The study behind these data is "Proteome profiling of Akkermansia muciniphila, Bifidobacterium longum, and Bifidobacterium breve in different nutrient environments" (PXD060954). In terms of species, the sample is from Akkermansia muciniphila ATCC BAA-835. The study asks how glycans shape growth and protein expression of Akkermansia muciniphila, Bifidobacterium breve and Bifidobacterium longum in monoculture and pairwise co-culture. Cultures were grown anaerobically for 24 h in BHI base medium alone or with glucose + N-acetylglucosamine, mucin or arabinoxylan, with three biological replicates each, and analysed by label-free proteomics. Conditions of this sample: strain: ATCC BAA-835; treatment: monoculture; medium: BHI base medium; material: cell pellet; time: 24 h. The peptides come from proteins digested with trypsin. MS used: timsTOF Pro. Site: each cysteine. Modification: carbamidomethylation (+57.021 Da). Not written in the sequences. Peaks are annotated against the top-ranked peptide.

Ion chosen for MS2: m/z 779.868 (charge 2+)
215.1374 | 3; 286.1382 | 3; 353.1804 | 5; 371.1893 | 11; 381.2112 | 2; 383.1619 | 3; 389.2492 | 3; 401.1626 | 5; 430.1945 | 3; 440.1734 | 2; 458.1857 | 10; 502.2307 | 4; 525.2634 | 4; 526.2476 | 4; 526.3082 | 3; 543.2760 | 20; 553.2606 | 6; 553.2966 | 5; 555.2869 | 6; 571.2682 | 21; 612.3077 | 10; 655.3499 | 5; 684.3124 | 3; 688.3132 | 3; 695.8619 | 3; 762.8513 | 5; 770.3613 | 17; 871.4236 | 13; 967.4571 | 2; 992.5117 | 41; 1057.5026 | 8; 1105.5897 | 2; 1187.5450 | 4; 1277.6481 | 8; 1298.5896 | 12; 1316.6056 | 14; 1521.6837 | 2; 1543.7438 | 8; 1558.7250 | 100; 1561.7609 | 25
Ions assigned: 215.1374 = a2; 353.1804 = b3-H2O; 371.1893 = b3; 389.2492 = y3; 502.2307 = b4; 526.3082 = y4; 655.3499 = y5; 688.3132 = b5; 871.4236 = y7; 1057.5026 = y8; 1298.5896 = y10-H2O; 1316.6056 = y10; 1558.7250 = precursor
Candidate: EIQMWTDEHTLR
Assignment confidence: very high, 99%
Theoretical neutral mass: 1557.7246 Da
Bonds covered: 7 of 11
Source protein: Small ribosomal subunit biogenesis GTPase RsgA (rsgA, B2UNU0)
Residues: 263-274
Measured neutral mass: 1557.721 Da
Stretches of unproven order: E1-I2, T6-D7, T10-R12